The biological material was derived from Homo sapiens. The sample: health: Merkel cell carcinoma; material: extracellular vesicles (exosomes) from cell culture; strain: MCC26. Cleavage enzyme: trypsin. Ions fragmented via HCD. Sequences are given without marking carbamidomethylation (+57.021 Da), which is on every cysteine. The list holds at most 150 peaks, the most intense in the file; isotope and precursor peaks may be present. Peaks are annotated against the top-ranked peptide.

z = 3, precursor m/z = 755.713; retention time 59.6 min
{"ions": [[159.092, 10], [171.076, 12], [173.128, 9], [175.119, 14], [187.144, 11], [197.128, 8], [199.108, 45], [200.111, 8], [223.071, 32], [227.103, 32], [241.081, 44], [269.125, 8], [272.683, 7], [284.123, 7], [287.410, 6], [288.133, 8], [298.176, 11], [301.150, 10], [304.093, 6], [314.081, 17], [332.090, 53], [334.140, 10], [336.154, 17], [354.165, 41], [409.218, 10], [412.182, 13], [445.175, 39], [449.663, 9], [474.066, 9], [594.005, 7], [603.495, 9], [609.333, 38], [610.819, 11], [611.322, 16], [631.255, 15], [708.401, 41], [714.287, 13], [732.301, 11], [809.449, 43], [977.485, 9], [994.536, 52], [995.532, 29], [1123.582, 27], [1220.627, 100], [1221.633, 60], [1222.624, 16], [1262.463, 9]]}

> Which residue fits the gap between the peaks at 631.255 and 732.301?
That is a gap of 101.046, so it matches threonine (T) (residue mass 101.048).

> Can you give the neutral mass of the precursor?
2264.117 Da. Working: subtract the proton mass 1.00728 from the m/z, then multiply by 3.

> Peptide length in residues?
19 residues in total.

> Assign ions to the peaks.
175.119,y1 +R
409.218,y3 +SF
609.333,y5 +SL
708.401,y6 +V
809.449,y7 +T
994.536,y9 +GQ
1123.582,y10 +E
1220.627,y11 +P
610.819,y11²⁺
332.090,b2 +[+42.0106]-EC
445.175,b3 +I
631.255,b4 +W
732.301,b5 +T
314.081,b2-H2O
714.287,b5-H2O
304.093,a2
197.128,internal-VP
199.108,internal-PE-CO
227.103,internal-PE
284.123,internal-PEG
288.133,internal-WT
298.176,internal-TVP
412.182,internal-PEGQ
159.092,immonium W
200.111,internal-PE-CO isotope
611.322,y11²⁺ isotope
995.532,y9 isotope
1221.633,y11 isotope

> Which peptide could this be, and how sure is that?
[+42.0106]-ECIWTITVPEGQTVSLSFR
Probability correct: 0.99
Lower-ranked matches: none close

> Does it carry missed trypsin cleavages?
No.

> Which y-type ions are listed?
y1, y3, y5, y6, y7, y9, y10 and y11.

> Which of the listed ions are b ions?
b2, b3, b4 and b5.

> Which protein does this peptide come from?
Procollagen C-endopeptidase enhancer 1 (PCOLCE, Q15113), residues 62 to 80.